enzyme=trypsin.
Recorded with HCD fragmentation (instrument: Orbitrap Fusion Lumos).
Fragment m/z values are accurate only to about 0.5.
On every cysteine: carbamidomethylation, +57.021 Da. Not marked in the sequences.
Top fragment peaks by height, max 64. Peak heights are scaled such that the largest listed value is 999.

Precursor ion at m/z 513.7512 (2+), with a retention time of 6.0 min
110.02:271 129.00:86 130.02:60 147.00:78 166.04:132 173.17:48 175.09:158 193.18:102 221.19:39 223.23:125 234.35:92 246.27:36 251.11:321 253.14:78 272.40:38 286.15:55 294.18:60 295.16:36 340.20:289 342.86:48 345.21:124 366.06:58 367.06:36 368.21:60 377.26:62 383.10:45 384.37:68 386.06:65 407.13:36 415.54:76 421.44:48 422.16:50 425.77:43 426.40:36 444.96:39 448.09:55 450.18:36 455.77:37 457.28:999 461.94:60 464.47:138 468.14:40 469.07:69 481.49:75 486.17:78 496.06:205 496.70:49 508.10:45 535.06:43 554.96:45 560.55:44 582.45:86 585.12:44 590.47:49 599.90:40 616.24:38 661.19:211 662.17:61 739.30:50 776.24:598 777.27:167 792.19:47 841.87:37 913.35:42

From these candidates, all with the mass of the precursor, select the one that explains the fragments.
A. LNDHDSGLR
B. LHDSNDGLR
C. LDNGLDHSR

LHDSNDGLR, listed as B. Matched b and y ions stand at 7 for A, 10 for B and 6 for C.

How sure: high
Ion assignments: 110.02 is imm H, 175.09 is y1, 223.23 is a2, 251.11 is b2, 345.21 is y3, 366.06 is b3, 457.28 is y8++, 661.19 is y6, 662.17 is y6 isotope, 739.30 is b7, 776.24 is y7, 777.27 is y7 isotope, 913.35 is y8